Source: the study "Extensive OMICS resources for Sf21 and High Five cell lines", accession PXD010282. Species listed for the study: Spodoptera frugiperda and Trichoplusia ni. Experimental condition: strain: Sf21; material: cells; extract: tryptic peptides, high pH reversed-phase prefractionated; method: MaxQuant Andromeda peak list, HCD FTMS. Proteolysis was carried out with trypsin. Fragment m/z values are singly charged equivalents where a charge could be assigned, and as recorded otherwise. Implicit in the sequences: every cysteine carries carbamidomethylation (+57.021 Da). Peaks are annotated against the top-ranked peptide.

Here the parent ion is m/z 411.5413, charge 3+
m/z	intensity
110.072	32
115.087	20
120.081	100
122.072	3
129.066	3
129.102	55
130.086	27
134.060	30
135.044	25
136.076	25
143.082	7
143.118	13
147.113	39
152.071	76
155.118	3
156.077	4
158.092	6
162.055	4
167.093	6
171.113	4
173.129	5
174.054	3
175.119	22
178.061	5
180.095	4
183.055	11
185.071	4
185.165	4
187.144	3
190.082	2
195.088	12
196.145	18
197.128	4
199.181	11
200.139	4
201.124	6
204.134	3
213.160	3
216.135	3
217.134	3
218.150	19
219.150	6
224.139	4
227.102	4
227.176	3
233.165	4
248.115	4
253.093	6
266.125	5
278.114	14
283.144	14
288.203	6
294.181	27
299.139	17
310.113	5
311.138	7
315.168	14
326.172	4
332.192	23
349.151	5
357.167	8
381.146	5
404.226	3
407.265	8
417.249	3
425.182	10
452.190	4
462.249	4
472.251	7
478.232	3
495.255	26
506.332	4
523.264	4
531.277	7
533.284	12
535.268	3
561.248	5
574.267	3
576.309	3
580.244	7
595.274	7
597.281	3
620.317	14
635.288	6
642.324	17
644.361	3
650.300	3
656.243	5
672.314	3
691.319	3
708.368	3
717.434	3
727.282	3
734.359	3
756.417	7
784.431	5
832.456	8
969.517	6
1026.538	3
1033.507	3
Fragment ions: y1 (147.113), y2 (294.181), y3 (407.265), y3 2+ (204.134), y4 (506.332), y9 (1033.507), b2 (143.082), b5 (452.190), b7 (580.244), b8 (727.282), y1-H2O (129.102), y1-NH3 (130.086), y7-CH4SO (717.434), y8-CH4SO (832.456), y9-CH4SO (969.517), y10-CH4SO (1026.538), a2 (115.087), internal-AGH (266.125), internal-GHD (310.113), imm. H (110.072), imm. F (120.081)
Top candidate: AAGHDAGM[Oxidation]VLFK
Match probability: 0.99
Modifications: oxidation on M8
Share of listed intensity explained: 35%
Cleavages seen: 8 of 11
Precursor neutral mass: 1231.602 Da